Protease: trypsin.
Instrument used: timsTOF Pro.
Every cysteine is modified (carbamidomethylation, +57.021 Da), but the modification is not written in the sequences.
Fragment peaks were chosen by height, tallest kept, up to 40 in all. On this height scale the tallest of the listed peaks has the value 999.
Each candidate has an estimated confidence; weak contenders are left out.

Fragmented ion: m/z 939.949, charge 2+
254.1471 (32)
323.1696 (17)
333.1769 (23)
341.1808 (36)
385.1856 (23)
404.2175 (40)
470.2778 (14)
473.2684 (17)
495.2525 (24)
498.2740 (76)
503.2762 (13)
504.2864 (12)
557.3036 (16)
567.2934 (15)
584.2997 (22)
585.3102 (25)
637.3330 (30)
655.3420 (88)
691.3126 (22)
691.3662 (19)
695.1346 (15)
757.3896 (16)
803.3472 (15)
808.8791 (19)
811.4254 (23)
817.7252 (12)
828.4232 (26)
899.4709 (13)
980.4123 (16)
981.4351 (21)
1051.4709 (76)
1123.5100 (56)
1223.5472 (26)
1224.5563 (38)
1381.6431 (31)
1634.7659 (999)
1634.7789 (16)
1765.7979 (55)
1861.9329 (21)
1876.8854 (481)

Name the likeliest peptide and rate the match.
IMPGVSATAACESTVADAK (almost certain)

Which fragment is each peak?
1634.7659	y17
498.2740	b5
1051.4709	y10
1765.7979	y18
404.2175	y4
1224.5563	y12 M+1
341.1808	internal-PGVS
254.1471	internal-PGV
1381.6431	y14
828.4232	b9
1223.5472	y12
585.3102	b6
333.1769	y3
691.3126	y14²⁺
691.3662	y7
808.8791	y17-H2O²⁺
757.3896	b8
567.2934	b6-H2O
470.2778	a5
503.2762	y5
899.4709	b10

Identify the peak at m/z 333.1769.
The signal at m/z 333.1769 corresponds to y3, namely the last 3 residues (DAK), charge 1+.

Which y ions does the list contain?
y3, y4, y5, y7, y10, y12, y14, y17 and y18.